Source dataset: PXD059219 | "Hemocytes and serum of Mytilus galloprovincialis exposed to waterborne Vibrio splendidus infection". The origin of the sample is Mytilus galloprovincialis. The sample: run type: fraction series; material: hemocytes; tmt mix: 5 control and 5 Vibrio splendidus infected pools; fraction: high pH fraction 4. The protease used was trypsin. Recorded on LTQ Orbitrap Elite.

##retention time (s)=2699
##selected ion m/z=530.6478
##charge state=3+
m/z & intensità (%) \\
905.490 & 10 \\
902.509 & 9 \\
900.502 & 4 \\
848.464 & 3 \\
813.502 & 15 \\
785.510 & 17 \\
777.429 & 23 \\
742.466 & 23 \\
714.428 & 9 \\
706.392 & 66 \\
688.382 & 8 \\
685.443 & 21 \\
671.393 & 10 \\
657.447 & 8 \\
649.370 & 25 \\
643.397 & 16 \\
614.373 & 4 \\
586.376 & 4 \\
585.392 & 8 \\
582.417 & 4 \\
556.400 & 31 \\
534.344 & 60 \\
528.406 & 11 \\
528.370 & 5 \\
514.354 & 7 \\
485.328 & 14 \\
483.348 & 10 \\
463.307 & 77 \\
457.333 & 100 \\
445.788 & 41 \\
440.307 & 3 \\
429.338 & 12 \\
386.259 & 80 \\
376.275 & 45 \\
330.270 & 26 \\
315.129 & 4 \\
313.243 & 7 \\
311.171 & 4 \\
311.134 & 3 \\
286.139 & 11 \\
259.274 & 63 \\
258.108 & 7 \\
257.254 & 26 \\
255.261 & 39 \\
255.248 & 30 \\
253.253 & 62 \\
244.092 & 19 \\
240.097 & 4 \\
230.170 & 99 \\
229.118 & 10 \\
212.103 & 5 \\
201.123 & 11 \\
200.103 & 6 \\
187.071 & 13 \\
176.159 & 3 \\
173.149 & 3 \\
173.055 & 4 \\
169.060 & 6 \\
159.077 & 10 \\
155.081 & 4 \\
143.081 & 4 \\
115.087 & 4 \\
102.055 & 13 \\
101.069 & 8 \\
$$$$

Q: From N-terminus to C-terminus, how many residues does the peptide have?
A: The peptide has 12 residues.

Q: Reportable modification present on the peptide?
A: Yes. To report: a TMT 6/10/11-plex tag on K2 and a TMT 6/10/11-plex tag on K12.

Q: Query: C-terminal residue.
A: Lysine (K).

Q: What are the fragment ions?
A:
| m/z | ion |
|---|---|
| 376.275 | y_1 |
| 463.307 | y_2 |
| 534.344 | y_3 |
| 649.370 | y_4 |
| 706.392 | y_5 |
| 777.429 | y_6 |
| 848.464 | y_7 |
| 905.490 | y_8 |
| 457.333 | b_2 |
| 556.400 | b_3 |
| 685.443 | b_4 |
| 742.466 | b_5 |
| 813.502 | b_6 |
| 688.382 | y_5-H2O |
| 440.307 | b_2-NH3 |
| 429.338 | a_2 |
| 528.406 | a_3 |
| 657.447 | a_4 |
| 785.510 | a_6 |
| 115.087 | internal AA-CO |
| 143.081 | internal AA |
| 159.077 | internal AS |
| 169.060 | internal EG-H2O |
| 173.055 | internal GD |
| 187.071 | internal EG |
| 200.103 | internal GAA |
| 201.123 | internal VE-CO |
| 229.118 | internal VE |
| 240.097 | internal EGA-H2O |
| 244.092 | internal AGD |
| 258.108 | internal EGA |
| 286.139 | internal VEG |
| 315.129 | internal AAGD |
| 586.376 | internal K(tmt)VE |
| 643.397 | internal K(tmt)VEG |
| 102.055 | imm(E) |
| 230.170 | intact tag |

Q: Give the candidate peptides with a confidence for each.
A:
1. VK(tmt)VEGAAGDASK(tmt)	99%

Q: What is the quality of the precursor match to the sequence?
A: The error is +1.6 ppm relative to the theoretical m/z of 530.6469.